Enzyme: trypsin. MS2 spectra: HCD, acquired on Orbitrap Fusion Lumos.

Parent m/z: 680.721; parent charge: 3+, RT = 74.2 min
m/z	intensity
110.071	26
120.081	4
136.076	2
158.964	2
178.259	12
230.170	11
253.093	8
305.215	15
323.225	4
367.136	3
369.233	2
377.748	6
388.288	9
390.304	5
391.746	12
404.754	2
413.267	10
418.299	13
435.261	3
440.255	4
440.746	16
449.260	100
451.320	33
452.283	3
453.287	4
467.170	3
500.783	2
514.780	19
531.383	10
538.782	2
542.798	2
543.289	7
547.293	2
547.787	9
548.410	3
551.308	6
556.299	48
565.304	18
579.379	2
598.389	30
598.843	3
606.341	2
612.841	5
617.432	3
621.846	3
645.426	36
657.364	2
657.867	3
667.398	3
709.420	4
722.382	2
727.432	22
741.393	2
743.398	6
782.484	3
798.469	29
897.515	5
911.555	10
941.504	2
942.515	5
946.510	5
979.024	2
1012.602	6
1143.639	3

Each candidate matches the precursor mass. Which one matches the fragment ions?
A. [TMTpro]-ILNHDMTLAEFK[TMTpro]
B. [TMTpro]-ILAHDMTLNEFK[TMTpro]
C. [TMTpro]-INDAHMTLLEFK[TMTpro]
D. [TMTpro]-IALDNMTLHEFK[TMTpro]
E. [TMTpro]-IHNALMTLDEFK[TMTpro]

A, peptide [TMTpro]-ILNHDMTLAEFK[TMTpro].

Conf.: secure
Fragment matches: 451.32 (y1), 598.39 (y2), 727.43 (y3), 798.47 (y4), 911.56 (y5), 1012.60 (y6), 1143.64 (y7), 418.30 (b1), 531.38 (b2), 645.43 (b3), 782.48 (b4), 391.75 (b4++), 897.52 (b5), 449.26 (b5++), 514.78 (b6++), 565.30 (b7++), 621.85 (b8++), 657.36 (b9++), 709.42 (y3-H2O), 440.26 (b5-H2O++), 440.75 (b5-NH3++), 556.30 (b7-H2O++), 612.84 (b8-H2O++), 390.30 (a1), 617.43 (a3), 253.09 (internal HD), 367.14 (internal NHD), 110.07 (H immonium), 120.08 (F immonium), 305.22 (tag ion), 657.87 (b9++ M+1)